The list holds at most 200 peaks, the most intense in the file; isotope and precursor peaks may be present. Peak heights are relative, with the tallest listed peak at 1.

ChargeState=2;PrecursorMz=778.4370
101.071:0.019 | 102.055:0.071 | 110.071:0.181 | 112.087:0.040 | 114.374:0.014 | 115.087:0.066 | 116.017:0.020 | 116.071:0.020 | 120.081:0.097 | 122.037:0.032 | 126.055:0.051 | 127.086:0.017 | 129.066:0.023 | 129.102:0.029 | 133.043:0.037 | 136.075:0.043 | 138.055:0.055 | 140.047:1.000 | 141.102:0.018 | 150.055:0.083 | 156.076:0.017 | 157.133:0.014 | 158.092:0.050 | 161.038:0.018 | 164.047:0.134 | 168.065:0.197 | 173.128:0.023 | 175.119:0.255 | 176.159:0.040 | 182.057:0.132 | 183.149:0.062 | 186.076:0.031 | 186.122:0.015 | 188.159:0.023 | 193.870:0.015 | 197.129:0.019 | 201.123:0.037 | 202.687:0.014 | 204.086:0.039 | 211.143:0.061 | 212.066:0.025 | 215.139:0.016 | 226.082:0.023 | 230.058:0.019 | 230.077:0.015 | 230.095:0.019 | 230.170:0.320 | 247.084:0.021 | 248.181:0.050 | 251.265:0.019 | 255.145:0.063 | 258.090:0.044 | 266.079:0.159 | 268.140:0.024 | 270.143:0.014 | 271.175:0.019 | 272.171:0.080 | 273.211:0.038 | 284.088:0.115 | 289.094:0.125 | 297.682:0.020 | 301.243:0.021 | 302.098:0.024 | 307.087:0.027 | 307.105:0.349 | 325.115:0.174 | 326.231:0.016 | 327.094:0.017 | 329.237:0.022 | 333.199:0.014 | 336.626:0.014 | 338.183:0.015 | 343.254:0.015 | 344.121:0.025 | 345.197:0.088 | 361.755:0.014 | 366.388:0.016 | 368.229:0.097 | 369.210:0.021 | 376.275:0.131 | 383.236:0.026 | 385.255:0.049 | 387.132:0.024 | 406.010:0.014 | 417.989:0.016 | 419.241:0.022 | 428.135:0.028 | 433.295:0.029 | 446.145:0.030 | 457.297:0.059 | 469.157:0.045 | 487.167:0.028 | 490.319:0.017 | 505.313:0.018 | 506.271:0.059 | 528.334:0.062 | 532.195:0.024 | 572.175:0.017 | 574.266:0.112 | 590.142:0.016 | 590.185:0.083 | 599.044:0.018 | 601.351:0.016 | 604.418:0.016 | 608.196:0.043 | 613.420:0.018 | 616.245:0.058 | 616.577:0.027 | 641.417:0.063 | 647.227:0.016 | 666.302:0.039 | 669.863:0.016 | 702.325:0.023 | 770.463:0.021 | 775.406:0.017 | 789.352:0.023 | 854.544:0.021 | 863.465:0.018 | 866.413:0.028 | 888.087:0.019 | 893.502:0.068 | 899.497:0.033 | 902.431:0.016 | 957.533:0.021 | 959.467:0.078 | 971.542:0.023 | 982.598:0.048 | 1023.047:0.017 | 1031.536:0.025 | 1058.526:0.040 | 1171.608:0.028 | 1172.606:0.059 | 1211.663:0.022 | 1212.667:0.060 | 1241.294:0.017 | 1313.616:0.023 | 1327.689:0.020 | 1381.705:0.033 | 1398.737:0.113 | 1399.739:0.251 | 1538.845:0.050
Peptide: (tmt)-DNDQSLGVLPLR
Est. probability: 90%
Not ruled out: none
Modifications: a TMT 6/10/11-plex tag on the N-terminus
Elemental formula: C64[13C]4H115N18[15N]O22
Mass error: +1.7 ppm
Intensity explained: 17%
Taxon: Nematostella vectensis
Precursor neutral mass: 1554.859 Da
Residues the ladder does not order: N2-D3, P10-L11
Peak annotations: 101.071 [imm(Q)], 112.087 [imm(R-NH3)], 158.092 [y1-NH3+], 175.119 [y1+], 230.170 [intact tag], 271.175 [y2-NH3+], 345.197 [b1+], 368.229 [y3-NH3+], 385.255 [y3+], 574.266 [b3+], 702.325 [b4+], 789.352 [b5+], 854.544 [y8+], 902.431 [b6+], 959.467 [b7+], 982.598 [y9+], 1058.526 [b8+], 1171.608 [b9+], 1211.663 [y11+]

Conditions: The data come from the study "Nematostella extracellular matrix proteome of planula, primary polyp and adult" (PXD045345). Sample species: Nematostella vectensis. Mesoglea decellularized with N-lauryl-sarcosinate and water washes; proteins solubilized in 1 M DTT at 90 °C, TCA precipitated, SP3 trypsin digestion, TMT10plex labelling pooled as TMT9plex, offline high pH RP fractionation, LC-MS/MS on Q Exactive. Recorded for this sample: material: decellularized mesoglea (extracellular matrix). Protease used: trypsin. For these measurements the instrument was Q Exactive.